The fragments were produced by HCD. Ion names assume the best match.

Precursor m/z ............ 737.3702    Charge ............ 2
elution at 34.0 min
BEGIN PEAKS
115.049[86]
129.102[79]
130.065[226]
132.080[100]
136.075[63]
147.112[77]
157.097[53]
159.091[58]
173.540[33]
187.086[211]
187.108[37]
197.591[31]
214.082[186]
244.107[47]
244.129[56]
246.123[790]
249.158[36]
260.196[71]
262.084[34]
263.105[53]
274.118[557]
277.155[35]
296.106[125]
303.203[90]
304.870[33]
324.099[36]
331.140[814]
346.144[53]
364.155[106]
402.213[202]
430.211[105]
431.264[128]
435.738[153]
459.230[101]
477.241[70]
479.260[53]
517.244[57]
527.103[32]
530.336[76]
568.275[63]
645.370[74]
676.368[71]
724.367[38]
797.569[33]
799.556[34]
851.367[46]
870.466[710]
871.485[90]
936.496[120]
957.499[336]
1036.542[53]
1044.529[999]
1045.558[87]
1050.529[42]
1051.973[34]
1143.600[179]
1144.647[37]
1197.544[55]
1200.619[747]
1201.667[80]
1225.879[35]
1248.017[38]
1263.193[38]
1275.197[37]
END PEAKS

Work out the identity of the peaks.
129.102,y1-H2O
147.112,y1
157.097,int(GV)
159.091,imm. W
187.108,int(VS)
244.107,int(WG)
244.129,int(GVS)
246.123,a2
274.118,b2
303.203,y3
331.140,b3
402.213,a4
430.211,b4
431.264,y4
435.738,y8++
479.260,y9++
517.244,b5
530.336,y5
568.275,int(PQDVQ)
870.466,y8
957.499,y9
1044.529,y10
1143.600,y11
1200.619,y12

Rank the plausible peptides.
SWGVSSPQDVQGVK [99%]

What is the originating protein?
Sialoadhesin (SIGLEC1, Q9BZZ2), residues 20 to 33.